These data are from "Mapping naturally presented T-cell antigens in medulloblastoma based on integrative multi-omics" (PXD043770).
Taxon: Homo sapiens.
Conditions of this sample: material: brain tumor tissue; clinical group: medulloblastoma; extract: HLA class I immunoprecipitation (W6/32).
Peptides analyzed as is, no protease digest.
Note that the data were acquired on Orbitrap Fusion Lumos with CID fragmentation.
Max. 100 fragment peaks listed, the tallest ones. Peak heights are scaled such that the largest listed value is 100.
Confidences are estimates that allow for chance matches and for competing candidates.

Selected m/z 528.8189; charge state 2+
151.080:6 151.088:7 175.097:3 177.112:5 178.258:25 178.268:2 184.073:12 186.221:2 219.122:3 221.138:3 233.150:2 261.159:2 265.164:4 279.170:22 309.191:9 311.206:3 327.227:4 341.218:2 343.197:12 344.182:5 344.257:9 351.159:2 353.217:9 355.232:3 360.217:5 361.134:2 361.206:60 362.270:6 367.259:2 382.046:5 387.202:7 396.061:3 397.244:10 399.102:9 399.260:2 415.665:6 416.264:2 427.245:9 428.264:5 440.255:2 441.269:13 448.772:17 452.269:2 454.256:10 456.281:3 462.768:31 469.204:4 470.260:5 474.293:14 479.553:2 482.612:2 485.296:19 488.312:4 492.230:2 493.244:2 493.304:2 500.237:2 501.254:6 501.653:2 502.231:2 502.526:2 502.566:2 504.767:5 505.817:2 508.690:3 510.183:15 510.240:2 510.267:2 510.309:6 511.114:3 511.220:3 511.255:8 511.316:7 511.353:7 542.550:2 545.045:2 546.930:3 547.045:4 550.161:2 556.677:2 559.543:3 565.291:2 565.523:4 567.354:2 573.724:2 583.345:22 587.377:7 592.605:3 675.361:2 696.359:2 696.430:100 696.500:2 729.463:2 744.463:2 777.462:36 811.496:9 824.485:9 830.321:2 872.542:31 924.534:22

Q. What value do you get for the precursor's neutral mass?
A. Subtract 1.00728 from the m/z and multiply the result by 2: 1055.623 Da.

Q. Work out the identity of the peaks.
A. 233.150 [y2 +TI] | 361.206 [y3 +Q] | 474.293 [y4 +I] | 587.377 [y5 +L] | 341.218 [b3 +VQL] | 470.260 [b4 +E] | 583.345 [b5 +L] | 696.430 [b6 +I] | 824.485 [b7 +Q] | 343.197 [y3-H2O] | 344.182 [y3-NH3] | 456.281 [y4-H2O] | 811.496 [y7-H2O] | 355.232 [internal LIQ]

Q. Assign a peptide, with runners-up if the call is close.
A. VQLELIQTI
Match probability: 99%

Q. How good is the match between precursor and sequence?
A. Calc. m/z 528.8186, error +0.6 ppm.

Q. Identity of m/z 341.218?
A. The signal at m/z 341.218 corresponds to b3, namely the first 3 residues (VQL), charge 1+.